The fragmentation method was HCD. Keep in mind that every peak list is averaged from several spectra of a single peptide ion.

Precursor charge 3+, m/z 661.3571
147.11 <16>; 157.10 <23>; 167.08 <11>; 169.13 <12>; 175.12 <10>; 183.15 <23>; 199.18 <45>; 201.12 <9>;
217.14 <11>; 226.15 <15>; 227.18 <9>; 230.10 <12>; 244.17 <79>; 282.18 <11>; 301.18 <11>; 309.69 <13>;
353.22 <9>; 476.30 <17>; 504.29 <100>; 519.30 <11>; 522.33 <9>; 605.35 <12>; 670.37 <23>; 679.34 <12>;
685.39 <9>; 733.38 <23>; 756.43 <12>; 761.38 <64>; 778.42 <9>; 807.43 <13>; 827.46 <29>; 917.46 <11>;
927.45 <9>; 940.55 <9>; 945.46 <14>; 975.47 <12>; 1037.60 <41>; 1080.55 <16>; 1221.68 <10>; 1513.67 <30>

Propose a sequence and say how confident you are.
RFSLPC[Carbamidomethyl]PSPLAAYYVLK
Assignment confidence: 0.99
Also possible: -

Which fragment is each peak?
147.11,y(1)
522.33,y(4)
685.39,y(5)
756.43,y(6)
827.46,y(7)
940.55,y(8)
1037.60,y(9)
519.30,y(9)++
1221.68,y(11)
504.29,b(4)
301.18,b(5)++
761.38,b(6)
945.46,b(8)
927.45,b(8)-H2O
476.30,a(4)
733.38,a(6)
917.46,a(8)
201.12,internal SL
282.18,internal PLA
353.22,internal PLAA
679.34,internal PLAAYY

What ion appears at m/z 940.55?
Ion: y(8). m/z: 940.55. Corresponds to the last 8 residues (LAAYYVLK), charge 1+.

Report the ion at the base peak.
m/z 504.29 is labelled b(4), which refers to the first 4 residues (RFSL), charge 1+.

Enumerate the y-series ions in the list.
y1, y4, y5, y6, y7, y8, y9 and y11.

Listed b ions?
b4, b5, b6 and b8.